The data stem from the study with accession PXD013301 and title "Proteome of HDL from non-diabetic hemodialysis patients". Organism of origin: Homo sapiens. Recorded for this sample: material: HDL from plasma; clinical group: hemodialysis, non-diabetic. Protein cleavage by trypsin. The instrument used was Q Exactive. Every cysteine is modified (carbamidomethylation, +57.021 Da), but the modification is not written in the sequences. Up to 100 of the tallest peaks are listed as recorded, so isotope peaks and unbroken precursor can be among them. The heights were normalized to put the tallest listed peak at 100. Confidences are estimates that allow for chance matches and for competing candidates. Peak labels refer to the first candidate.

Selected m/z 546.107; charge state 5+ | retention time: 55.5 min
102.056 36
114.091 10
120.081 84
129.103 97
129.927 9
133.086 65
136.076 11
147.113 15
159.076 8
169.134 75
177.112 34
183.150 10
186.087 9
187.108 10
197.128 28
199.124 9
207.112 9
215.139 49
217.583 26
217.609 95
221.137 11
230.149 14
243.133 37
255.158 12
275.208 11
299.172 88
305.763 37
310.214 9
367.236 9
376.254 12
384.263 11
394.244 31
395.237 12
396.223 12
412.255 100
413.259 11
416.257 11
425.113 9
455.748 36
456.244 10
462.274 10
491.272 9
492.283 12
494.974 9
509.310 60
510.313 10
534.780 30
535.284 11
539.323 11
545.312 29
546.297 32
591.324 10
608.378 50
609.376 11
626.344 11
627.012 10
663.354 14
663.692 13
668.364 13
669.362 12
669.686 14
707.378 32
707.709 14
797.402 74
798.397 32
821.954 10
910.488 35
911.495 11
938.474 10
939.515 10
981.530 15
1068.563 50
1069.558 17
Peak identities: 102.056 Imm-E, 120.081 Imm-F, 129.103 y1-H2O, 136.076 Imm-Y, 147.113 y1, 159.076 SA internal, 169.134 PV-CO internal, 186.087 b2, 187.108 VS internal, 197.128 PV internal, 215.139 LE-CO internal, 230.149 TK internal, 243.133 LE internal, 275.208 y2, 299.172 b3, 310.214 LPV internal, 376.254 y3, 384.263 a4, 394.244 b4-H2O, 395.237 b4-NH3, 412.255 b4, 413.259 b4 isotope, 455.748 y7(2+), 462.274 SFKV internal, 491.272 y8(2+), 492.283 b5-NH3, 509.310 b5, 510.313 b5 isotope, 534.780 y9(2+), 535.284 y9(2+) isotope, 539.323 y4, 591.324 y10(2+), 608.378 b6, 609.376 b6 isotope, 626.344 y16(3+), 668.364 y5, 797.402 y6, 821.954 y14(2+), 910.488 y7, 911.495 y7 isotope, 981.530 y8, 1068.563 y9, 1069.558 y9 isotope
Candidate peptides:
* QGLLPVLESFKVSFLSALEEYTKK 99%
Chemical formula: C128H204N28O37; Calculated mass: 2725.4942 Da; Explained intensity: 67%; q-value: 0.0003; From protein: Apolipoprotein A-I (APOA1, P02647); Position in protein: 240-263; Neutral mass: 2725.499 Da; Order taken from the database: Q1-G2, L7-E8, S9-F10, K11-F14